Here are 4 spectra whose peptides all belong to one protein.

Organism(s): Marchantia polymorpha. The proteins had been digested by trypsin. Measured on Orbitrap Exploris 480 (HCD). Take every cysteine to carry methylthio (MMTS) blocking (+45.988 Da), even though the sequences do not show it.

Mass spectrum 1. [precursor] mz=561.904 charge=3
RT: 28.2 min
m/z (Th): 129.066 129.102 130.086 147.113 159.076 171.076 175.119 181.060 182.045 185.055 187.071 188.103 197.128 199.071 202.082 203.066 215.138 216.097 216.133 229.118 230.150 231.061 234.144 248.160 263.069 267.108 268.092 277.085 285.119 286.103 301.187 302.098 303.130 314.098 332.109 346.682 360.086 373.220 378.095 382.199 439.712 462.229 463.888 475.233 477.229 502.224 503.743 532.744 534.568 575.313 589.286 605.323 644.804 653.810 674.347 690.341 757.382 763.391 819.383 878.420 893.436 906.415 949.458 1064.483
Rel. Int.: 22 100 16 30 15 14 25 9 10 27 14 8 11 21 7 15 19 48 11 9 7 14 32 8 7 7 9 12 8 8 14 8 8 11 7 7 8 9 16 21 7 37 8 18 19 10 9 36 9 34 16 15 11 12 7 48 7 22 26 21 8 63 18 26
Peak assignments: y1 +K = 147.113 | y2 +S = 234.144 | y4 +NE = 477.229 | y5 +K = 605.323 | y6^2+ +S = 346.682 | y7 +A = 763.391 | y7^2+ = 382.199 | y8 +D = 878.420 | y8^2+ = 439.712 | y9 +A = 949.458 | y9^2+ = 475.233 | y10 +D = 1064.483 | y10^2+ = 532.744 | y11^2+ +I = 589.286 | y12^2+ +E = 653.810 | b2 +DD = 231.061 | b3 +M[+15.9949] = 378.095 | y1-H2O = 129.102 | y1-NH3 = 130.086 | y2-H2O = 216.133 | y6-H2O = 674.347 | y12-H2O^2+ = 644.804 | b3-CH4SO = 314.098 | b3-H2O = 360.086 | a2 = 203.066 | int DAD = 302.098
Shortlist: {"DDM[+15.9949]EIDADASKNESK": "high, 99%"}

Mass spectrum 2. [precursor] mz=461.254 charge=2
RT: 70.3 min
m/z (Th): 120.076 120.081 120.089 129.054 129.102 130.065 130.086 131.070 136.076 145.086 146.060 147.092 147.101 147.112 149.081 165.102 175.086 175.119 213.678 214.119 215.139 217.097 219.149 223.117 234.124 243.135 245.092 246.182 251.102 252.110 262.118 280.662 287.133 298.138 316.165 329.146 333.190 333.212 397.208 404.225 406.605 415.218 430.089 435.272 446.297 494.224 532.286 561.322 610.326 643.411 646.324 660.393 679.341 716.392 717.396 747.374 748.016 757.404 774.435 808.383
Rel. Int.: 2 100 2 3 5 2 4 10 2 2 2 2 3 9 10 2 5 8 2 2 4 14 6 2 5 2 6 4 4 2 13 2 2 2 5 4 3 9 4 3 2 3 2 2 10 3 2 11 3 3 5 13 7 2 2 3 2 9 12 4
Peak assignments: y1 +K = 147.112 | y2 +V = 246.182 | y3 +S = 333.212 | y4 +L = 446.297 | y5 +D = 561.322 | y6 +V = 660.393 | y7 +N = 774.435 | b2 +FN = 262.118 | y1-H2O = 129.102 | y1-NH3 = 130.086 | y4-NH3^2+ = 215.139 | y7-NH3 = 757.404 | b2-NH3 = 245.092 | a2 = 234.124 | a3 = 333.190 | int NV = 214.119 | int NVD = 329.146 | int VDLS = 415.218 | imm. F = 120.081
Shortlist: {"FNVDLSVK": "high, 99%"}

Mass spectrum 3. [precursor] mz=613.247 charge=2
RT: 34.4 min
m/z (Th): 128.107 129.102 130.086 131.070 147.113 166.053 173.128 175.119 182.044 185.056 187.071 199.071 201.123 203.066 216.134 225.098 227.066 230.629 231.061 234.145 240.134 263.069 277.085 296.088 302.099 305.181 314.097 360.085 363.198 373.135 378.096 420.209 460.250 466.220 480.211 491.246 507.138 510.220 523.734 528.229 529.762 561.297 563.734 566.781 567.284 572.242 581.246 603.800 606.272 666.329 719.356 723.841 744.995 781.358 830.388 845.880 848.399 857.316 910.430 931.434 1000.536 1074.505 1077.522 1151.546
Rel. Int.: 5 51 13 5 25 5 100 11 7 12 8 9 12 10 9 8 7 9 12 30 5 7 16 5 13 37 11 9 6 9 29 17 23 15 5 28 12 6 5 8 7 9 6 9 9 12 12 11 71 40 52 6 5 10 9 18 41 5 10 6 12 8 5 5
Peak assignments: y1 +K = 147.113 | y2 +S = 234.145 | y3 +A = 305.181 | y4 +D = 420.209 | y5 +A = 491.246 | y6 +D = 606.272 | y7 +I = 719.356 | y8 +E = 848.399 | b2 +DD = 231.061 | b3 +M[+15.9949] = 378.096 | b4 +E = 507.138 | y1-H2O = 129.102 | y1-NH3 = 130.086 | y2-H2O = 216.134 | y8-H2O = 830.388 | y9-CH4SO = 931.434 | b3-CH4SO = 314.097 | b3-H2O = 360.085 | b8-CH4SO = 857.316 | a2 = 203.066 | parent-CH4SO^2+ = 581.246 | int DA = 187.071 | int DM[+15.9949] = 263.069 | int M[+15.9949]E = 277.085 | int DAD = 302.099 | int DADA = 373.135
Shortlist: {"DDM[+15.9949]EIDADASK": "high, 99%"}
Further peaks fit a co-eluting peptide: SIEDGEKEDDTRPASEETPSTR, charge 4, m/z 613.03; its peaks: y1 = 175.119 | b2 = 201.123 | y3 = 363.198 | y4 = 460.250 | y5 = 561.297 | y10 = 1074.505

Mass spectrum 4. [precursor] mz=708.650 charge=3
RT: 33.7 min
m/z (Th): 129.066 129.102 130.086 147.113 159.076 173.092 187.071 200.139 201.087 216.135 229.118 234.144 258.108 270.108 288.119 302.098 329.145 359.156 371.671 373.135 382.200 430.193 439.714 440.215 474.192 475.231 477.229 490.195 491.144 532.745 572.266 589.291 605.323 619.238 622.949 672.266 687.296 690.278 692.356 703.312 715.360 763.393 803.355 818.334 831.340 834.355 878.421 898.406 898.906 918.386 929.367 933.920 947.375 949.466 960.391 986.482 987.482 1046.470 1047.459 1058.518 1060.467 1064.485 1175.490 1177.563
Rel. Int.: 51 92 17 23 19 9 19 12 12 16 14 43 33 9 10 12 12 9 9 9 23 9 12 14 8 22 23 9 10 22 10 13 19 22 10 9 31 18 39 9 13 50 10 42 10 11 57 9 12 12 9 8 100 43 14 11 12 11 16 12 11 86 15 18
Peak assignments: y1 +K = 147.113 | y2 +S = 234.144 | y4 +NE = 477.229 | y5 +K = 605.323 | y6 +S = 692.356 | y7 +A = 763.393 | y7^2+ = 382.200 | y8 +D = 878.421 | y8^2+ = 439.714 | y9 +A = 949.466 | y9^2+ = 475.231 | y10 +D = 1064.485 | y10^2+ = 532.745 | y11 +I = 1177.563 | y11^2+ = 589.291 | y15^2+ = 834.355 | y16^2+ +K = 898.406 | y17^2+ +A = 933.920 | y17^3+ = 622.949 | b2 +GA = 129.066 | b3 +E = 258.108 | b4 +A = 329.145 | b6 +KD = 572.266 | b7 +D = 687.296 | b8 +M = 818.334 | b9 +E = 947.375 | b9^2+ = 474.192 | b10 +I = 1060.467 | b11 +D = 1175.490 | y1-H2O = 129.102 | y1-NH3 = 130.086 | y2-H2O = 216.135 | y3-H2O^2+ = 173.092 | y10-H2O = 1046.470 | y10-NH3 = 1047.459 | b5-NH3 = 440.215 | b9-H2O = 929.367 | int AS = 159.076 | int DA = 187.071 | int AK = 200.139 | int AE = 201.087 | int ID = 229.118 | int DAD = 302.098 | int KDD = 359.156 | int DADA = 373.135 | int AKDD = 430.193 | int KDDM = 490.195 | int DDME = 491.144 | y16^2+ iso1 = 898.906
Shortlist: {"GAEAKDDMEIDADASKNESK": "high, 99%"}

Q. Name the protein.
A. DEK-C domain-containing protein (AXG93_2958s1190, A0A176VFR9).

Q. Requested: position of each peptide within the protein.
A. GAEAKDDMEIDADASKNESK (122-141), DDMEIDADASK (127-137), DDMEIDADASKNESK (127-141), FNVDLSVK (662-669).

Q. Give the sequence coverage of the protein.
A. The sequence coverage is 28 of 798 residues, equal to 4%.